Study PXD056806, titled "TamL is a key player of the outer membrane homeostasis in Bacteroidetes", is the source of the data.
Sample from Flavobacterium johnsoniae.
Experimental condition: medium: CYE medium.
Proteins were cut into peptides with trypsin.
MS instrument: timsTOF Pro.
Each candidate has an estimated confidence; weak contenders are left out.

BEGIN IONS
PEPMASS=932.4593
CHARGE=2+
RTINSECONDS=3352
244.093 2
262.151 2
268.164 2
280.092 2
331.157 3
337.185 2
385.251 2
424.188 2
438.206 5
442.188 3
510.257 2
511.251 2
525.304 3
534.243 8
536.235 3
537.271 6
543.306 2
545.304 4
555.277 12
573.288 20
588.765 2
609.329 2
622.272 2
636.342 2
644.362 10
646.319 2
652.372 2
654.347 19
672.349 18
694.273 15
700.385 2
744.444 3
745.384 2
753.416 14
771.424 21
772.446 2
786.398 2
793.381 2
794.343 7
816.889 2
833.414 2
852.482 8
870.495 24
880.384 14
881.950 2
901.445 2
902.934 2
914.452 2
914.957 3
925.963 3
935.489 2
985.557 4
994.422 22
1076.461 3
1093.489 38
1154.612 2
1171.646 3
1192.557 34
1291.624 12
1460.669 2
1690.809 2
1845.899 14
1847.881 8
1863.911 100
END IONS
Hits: {"AEGTTLVVVNSVC(cam)GC(cam)AAR": "90%"}
Modifications: carbamidomethylation on C13 and carbamidomethylation on C15 | Monoisotopic mass: 1862.8979 Da | Mass error: +3.3 ppm | Matched intensity: 75% | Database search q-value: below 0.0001 | Residues the ladder does not order: A1-L6, S11-V12, G14-R18
Ion assignments: 534.243 [y5], 694.273 [y6], 880.384 [y8], 994.422 [y9], 1093.489 [y10], 1192.557 [y11], 1291.624 [y12], 646.319 [y12^2], 573.288 [b6], 672.349 [b7], 771.424 [b8], 870.495 [b9], 1076.461 [y10-NH3], 442.188 [b5-H2O], 555.277 [b6-H2O], 654.347 [b7-H2O], 753.416 [b8-H2O], 852.482 [b9-H2O], 644.362 [a7], 1863.911 [precursor]